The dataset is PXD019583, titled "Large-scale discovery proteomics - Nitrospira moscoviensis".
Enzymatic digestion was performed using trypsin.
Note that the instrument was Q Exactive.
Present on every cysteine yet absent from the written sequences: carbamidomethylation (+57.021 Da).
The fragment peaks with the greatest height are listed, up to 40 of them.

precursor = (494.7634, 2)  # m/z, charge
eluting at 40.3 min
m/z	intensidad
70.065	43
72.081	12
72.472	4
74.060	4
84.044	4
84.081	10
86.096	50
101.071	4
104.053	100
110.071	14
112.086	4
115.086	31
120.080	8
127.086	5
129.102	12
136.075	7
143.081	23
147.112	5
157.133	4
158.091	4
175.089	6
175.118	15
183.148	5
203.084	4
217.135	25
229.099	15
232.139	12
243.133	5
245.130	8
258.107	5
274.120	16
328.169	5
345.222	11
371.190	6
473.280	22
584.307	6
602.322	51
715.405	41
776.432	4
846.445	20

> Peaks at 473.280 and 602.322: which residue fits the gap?
The match is glutamate (E): gap 129.042, residue mass 129.043.

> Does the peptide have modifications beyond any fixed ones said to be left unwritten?
No.

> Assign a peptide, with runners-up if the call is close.
AAMLEQLGR
Conf.: high

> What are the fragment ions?
- 84.044: Imm-E-H2O
- 86.096: Imm-L/I
- 101.071: Imm-Q
- 104.053: Imm-M
- 112.086: Imm-R-NH3
- 115.086: a2
- 143.081: b2
- 158.091: y1-NH3
- 175.089: internal-AM-CO
- 175.118: y1
- 203.084: internal-AM
- 217.135: internal-ML-CO
- 232.139: y2
- 243.133: internal-LE
- 245.130: internal-ML
- 258.107: internal-EQ
- 274.120: b3
- 345.222: y3
- 371.190: internal-LEQ
- 473.280: y4
- 584.307: y5-H2O
- 602.322: y5
- 715.405: y6
- 846.445: y7

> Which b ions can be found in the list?
b2 and b3.

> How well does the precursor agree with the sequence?
Calc. m/z 494.7659, error -5.0 ppm.